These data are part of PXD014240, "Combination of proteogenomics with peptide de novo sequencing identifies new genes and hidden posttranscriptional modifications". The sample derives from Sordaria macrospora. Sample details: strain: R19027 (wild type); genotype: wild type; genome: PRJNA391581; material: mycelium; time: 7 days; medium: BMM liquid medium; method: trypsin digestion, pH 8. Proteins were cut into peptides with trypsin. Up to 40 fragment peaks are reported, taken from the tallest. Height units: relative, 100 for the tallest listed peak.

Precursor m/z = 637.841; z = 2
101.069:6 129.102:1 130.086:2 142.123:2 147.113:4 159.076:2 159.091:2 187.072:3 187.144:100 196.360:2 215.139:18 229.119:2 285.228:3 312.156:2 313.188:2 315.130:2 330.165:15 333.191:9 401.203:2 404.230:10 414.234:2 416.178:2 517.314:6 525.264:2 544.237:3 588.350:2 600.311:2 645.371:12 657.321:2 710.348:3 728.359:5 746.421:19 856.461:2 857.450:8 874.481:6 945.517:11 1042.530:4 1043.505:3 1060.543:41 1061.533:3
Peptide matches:
  TIDAQTGALAWK (confidence 99%)
Modified residues: none | Molecular formula: C57H91N15O18 | Monoisotopic mass: 1273.6667 Da | Cleavages seen: 10 of 11 | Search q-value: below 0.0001 | Protein's organism: Sordaria macrospora | Peptide ends: one end was not made by the enzyme | Order not shown by the fragments: T1-I2
Identified fragments:
101.069 6 n/a
129.102 1 y1-H2O
130.086 2 y1-NH3
142.123 2 n/a
147.113 4 y1
159.076 2 int(TG)
159.091 2 imm W
187.072 3 int(DA)
187.144 100 a2
196.360 2 n/a
215.139 18 b2
229.119 2 int(ID)
285.228 3 n/a
312.156 2 b3-H2O
313.188 2 int(GALA)
315.130 2 int(DAQ)
330.165 15 b3
333.191 9 y2
401.203 2 b4
404.230 10 y3
414.234 2 n/a
416.178 2 int(DAQT)
517.314 6 y4
525.264 2 n/a
544.237 3 n/a
588.350 2 y5
600.311 2 n/a
645.371 12 y6
657.321 2 n/a
710.348 3 n/a
728.359 5 n/a
746.421 19 y7
856.461 2 y8-H2O
857.450 8 y8-NH3
874.481 6 y8
945.517 11 y9
1042.530 4 y10-H2O
1043.505 3 n/a
1060.543 41 y10
1061.533 3 n/a